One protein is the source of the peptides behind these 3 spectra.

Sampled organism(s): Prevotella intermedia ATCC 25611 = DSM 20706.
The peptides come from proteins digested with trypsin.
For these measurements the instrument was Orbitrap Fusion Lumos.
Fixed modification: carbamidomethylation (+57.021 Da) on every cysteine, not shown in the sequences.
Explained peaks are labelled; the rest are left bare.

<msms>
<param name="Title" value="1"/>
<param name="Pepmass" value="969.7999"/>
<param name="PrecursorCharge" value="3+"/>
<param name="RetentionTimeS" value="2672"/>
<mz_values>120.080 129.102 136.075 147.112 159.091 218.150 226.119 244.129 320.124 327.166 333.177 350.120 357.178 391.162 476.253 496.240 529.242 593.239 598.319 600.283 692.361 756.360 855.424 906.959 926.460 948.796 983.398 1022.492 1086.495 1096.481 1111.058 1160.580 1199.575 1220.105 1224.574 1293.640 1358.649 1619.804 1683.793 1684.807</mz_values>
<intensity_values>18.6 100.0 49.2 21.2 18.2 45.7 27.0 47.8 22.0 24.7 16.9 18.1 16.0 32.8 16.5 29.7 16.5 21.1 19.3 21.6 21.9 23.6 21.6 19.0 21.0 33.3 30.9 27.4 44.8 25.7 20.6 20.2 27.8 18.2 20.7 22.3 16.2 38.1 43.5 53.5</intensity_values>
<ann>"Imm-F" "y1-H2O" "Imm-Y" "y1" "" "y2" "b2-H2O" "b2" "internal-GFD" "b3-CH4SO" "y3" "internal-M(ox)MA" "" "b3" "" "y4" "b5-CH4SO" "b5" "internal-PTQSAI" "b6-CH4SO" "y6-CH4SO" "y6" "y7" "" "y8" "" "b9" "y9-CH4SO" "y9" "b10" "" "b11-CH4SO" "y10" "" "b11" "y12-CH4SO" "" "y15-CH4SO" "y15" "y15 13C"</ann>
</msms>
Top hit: DKM(ox)MAAGFDIKPTQSAICAVM(ox)LYDAK
Estimated confidence: 85%
Other candidates: DKMM(ox)AAGFDIKPTQSAICAVM(ox)LYDAK (15%)

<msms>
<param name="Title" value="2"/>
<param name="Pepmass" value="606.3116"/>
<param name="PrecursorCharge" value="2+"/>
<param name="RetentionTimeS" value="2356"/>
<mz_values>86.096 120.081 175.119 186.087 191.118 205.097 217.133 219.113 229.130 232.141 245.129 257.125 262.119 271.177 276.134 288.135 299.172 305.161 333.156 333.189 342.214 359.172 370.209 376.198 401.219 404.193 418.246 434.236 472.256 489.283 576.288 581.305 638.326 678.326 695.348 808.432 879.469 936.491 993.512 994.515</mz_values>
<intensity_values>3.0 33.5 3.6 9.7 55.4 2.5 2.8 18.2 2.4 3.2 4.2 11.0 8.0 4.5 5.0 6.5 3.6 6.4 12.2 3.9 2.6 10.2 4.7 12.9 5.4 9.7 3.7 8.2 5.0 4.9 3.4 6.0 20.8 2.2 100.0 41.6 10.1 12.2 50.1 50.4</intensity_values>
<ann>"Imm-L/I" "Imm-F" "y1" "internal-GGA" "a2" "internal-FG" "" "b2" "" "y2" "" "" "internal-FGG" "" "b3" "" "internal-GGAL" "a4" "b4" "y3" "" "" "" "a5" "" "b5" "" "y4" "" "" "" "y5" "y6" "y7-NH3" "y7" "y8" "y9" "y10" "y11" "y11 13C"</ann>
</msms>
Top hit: AFGGALGGFTTGR
Estimated confidence: 99%

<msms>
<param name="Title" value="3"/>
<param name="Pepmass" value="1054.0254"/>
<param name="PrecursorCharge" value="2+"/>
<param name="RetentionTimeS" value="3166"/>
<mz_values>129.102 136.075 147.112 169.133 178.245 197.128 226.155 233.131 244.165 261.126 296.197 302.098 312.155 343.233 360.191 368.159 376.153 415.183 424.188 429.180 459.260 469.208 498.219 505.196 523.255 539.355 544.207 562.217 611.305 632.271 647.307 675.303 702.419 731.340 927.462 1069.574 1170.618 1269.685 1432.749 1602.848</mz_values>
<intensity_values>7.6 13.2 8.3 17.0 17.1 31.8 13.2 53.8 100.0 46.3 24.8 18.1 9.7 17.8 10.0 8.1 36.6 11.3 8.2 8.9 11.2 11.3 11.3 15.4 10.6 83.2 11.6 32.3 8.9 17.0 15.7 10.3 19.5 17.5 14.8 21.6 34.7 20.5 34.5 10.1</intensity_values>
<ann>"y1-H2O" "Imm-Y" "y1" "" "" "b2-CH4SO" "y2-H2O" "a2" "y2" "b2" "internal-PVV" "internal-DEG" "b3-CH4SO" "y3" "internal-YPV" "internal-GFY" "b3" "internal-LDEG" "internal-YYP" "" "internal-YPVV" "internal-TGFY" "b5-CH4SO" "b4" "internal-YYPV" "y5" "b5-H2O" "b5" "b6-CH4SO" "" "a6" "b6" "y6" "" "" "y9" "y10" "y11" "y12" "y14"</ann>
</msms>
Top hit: M(ox)LDEGIYVTGFYYPVVPK
Estimated confidence: 99%

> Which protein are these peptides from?
2-amino-3-ketobutyrate coenzyme A ligase (kbl, A0A2G9II59).

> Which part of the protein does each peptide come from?
AFGGALGGFTTGR (242-254), DKMMAAGFDIKPTQSAICAVMLYDAK (308-333), MLDEGIYVTGFYYPVVPK (342-359).

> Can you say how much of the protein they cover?
A total of 57 of 395 residues (14%).